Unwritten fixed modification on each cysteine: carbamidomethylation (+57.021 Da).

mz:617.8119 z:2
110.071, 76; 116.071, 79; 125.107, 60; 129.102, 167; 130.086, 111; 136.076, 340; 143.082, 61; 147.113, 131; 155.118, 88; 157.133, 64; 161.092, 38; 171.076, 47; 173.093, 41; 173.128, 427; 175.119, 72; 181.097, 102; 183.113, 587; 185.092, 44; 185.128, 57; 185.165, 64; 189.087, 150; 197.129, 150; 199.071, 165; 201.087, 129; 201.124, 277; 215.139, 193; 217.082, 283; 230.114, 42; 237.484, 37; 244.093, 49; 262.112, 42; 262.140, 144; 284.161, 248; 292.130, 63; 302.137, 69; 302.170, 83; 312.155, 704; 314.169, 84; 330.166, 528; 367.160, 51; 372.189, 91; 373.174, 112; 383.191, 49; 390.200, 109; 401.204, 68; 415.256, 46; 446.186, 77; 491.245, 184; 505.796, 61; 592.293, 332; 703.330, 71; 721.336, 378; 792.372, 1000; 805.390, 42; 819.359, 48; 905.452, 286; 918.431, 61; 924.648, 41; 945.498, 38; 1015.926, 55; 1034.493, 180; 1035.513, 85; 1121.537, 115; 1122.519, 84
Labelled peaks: 129.102 -> y1-H2O, 130.086 -> y1-NH3, 147.113 -> y1, 157.133 -> int IA-CO, 173.093 -> int AE-CO, 173.128 -> a2, 183.113 -> b2-H2O, 185.128 -> int IA, 189.087 -> int SE-CO, 199.071 -> int SE-H2O, 201.087 -> int AE, 201.124 -> b2, 217.082 -> int SE, 230.114 -> int TQ, 244.093 -> int QD, 262.140 -> y2, 302.137 -> int AET, 302.170 -> a3, 312.155 -> b3-H2O, 314.169 -> int EIA, 330.166 -> b3, 372.189 -> y3-H2O, 373.174 -> y3-NH3, 390.200 -> y3, 401.204 -> int SEIA, 446.186 -> int TTQD, 491.245 -> y4, 592.293 -> y5, 703.330 -> y6-H2O, 721.336 -> y6, 792.372 -> y7, 905.452 -> y8, 1034.493 -> y9, 1121.537 -> y10
Peptide: LSEIAETTQDK
Confidence: 99%
Mods: none
Elemental formula: C51H87N13O22
Calculated mass: 1233.6089 Da
Error: +0.3 ppm
Explained intensity: 75%
Bond coverage: 10 of 10
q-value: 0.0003
Precursor neutral mass: 1233.609 Da
Residues the ladder does not order: none

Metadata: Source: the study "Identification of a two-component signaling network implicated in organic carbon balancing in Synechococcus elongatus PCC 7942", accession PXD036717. The sample material stems from Synechococcus elongatus PCC 7942 = FACHB-805. Conditions of this sample: strain: PCC 7942; material: cells; genotype: sucrose export strain (CscB-SPS); extract: streptavidin-enriched biotinylated proteins; comparison: RpaA-APEX2 bait versus parent strain without fusion. The peptides come from proteins digested with trypsin. These spectra were measured on Q Exactive. Fragment m/z values are singly charged equivalents where a charge could be assigned, and as recorded otherwise.